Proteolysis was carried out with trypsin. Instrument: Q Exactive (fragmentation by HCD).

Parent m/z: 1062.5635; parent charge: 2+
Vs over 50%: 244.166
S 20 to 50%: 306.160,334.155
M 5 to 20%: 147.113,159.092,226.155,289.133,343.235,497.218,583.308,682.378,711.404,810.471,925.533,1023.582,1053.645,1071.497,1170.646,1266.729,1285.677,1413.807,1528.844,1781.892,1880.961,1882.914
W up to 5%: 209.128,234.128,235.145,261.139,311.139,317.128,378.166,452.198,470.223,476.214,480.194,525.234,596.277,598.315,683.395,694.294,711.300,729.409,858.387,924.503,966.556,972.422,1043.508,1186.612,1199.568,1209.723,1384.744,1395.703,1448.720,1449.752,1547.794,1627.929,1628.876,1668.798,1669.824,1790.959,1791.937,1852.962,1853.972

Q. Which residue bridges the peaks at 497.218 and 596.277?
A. Between the peaks lies a gap of 99.059, matching valine (V), for which the residue mass is 99.068.

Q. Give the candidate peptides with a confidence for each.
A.
* WFYVDFGGVKPVGSELVPK (prob. 99%)

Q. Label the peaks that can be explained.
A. y2+ = 244.166, b2+ = 334.155, a2+ = 306.160, b3+ = 497.218, y8-H2O+ = 810.471, y2-H2O+ = 226.155, b17+ = 1880.961, y9+ = 925.533, y1+ = 147.113, Imm-W = 159.092, y13+ = 1266.729, y15+ = 1528.844, y3+ = 343.235, internal PVGSEL = 583.308, y14+ = 1413.807, y10+ = 1053.645, b16+ = 1781.892, b9+ = 1071.497, y7-H2O+ = 711.404, internal YVD = 378.166, a17+ M+1 = 1853.972, b15+ = 1668.798, y12+ = 1209.723, internal PVGSE = 470.223, y16+ = 1627.929, internal FYVD = 525.234, y17+ = 1790.959, b6+ = 858.387, b4+ = 596.277, b8+ = 972.422, b5+ = 711.300, a17+ = 1852.962, internal FY = 311.139, b10+ = 1199.568, b12+ = 1395.703, y7+ = 729.409

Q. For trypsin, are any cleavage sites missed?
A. It has none.

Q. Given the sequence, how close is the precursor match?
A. The computed m/z is 1062.5619; the error is therefore +1.5 ppm.

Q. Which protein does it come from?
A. Electrogenic aspartate/glutamate antiporter SLC25A13, mitochondrial (Slc25a13, F1LZW6), residues 607 to 625.

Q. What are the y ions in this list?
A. y1, y2, y3, y7, y9, y10, y12, y13, y14, y15, y16 and y17.